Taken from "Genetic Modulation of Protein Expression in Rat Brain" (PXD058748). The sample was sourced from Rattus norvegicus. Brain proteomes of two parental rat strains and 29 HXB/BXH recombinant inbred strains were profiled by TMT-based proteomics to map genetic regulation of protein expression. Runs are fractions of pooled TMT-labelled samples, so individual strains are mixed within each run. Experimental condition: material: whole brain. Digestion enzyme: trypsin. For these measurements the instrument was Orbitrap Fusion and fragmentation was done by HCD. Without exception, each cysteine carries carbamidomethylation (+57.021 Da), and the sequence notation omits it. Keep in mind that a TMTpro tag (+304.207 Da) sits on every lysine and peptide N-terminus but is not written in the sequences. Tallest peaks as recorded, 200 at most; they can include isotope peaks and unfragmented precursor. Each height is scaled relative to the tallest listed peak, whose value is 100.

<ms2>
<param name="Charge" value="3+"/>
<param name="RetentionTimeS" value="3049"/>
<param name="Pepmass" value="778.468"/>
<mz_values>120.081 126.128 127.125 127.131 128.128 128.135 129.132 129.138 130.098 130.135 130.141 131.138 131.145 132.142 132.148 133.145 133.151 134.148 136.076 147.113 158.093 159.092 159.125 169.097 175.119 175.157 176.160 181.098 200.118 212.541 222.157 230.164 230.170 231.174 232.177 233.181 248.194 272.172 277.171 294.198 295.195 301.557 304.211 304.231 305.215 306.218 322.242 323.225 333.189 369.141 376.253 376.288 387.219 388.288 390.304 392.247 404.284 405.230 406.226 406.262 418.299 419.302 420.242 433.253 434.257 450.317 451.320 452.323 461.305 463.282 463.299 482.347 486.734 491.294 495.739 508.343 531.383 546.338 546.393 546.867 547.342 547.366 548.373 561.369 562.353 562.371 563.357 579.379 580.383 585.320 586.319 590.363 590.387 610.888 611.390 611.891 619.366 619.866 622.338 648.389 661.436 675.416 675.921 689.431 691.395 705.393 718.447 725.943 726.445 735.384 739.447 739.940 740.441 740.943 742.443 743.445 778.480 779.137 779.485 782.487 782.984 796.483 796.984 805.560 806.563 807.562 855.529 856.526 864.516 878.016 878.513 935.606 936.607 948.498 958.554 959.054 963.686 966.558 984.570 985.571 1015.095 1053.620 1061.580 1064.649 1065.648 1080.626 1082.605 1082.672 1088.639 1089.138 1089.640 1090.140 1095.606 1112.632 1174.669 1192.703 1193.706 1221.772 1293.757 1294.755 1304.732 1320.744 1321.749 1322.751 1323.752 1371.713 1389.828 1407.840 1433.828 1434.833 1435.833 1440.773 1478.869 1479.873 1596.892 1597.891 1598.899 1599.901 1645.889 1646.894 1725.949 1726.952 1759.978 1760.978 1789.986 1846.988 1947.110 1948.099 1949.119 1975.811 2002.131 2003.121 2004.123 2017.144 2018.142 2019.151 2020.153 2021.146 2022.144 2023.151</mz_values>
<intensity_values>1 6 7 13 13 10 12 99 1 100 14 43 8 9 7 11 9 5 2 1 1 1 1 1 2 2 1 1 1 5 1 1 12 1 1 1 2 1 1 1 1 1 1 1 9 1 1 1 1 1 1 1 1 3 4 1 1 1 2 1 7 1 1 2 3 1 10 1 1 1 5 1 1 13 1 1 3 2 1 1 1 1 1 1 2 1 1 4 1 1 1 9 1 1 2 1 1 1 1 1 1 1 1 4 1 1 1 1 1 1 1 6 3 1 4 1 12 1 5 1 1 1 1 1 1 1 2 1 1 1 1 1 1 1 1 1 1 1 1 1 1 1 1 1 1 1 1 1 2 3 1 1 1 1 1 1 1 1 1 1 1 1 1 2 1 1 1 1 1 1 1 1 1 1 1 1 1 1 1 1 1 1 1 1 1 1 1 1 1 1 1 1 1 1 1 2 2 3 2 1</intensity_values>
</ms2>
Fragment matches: 126.128 (tag reporter), 127.125 (tag reporter), 127.131 (tag reporter), 128.128 (tag reporter), 128.135 (tag reporter), 129.132 (tag reporter), 129.138 (tag reporter), 130.135 (tag reporter), 130.141 (tag reporter), 131.138 (tag reporter), 131.145 (tag reporter), 132.142 (tag reporter), 132.148 (tag reporter), 133.145 (tag reporter), 133.151 (tag reporter), 134.148 (tag reporter), 136.076 (Y immonium), 305.215 (intact tag), 306.218 (intact tag 13C), 390.304 (a1), 418.299 (b1), 419.302 (b1 13C), 451.320 (y1), 452.323 (y1 13C), 482.347 (b3²⁺), 531.383 (b2), 546.867 (b4²⁺), 547.366 (b4²⁺ 13C), 561.369 (y2-H2O), 562.353 (y2-NH3), 562.371 (y2-H2O 13C), 563.357 (y2-NH3 13C), 579.379 (y2), 580.383 (y2 13C), 611.390 (b5²⁺), 611.891 (b5²⁺ 13C), 675.416 (b6²⁺), 675.921 (b6²⁺ 13C), 691.395 (internal KEE), 739.940 (b7²⁺), 740.441 (b7²⁺ 13C), 740.943 (b7²⁺ 13C2), 742.443 (y3), 743.445 (y3 13C), 796.483 (b8²⁺), 796.984 (b8²⁺ 13C), 855.529 (y4), 856.526 (y4 13C), 878.016 (b9²⁺), 878.513 (b9²⁺ 13C), 958.554 (y10²⁺), 959.054 (y10²⁺ 13C), 963.686 (b3), 966.558 (y5-H2O), 984.570 (y5), 985.571 (y5 13C), 1095.606 (y6-NH3), 1112.632 (y6), 1221.772 (b5), 1478.869 (b7), 1479.873 (b7 13C)
Sequence: ILKEEQELYQK
ID confidence: near certain
Alternatives: none
Modified residues: only the fixed ones
Formula: C88[13C]21H180N18[15N]6O30
Backbone bonds with an ion: 10 of 10
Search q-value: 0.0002
Residues whose order the peaks leave open: none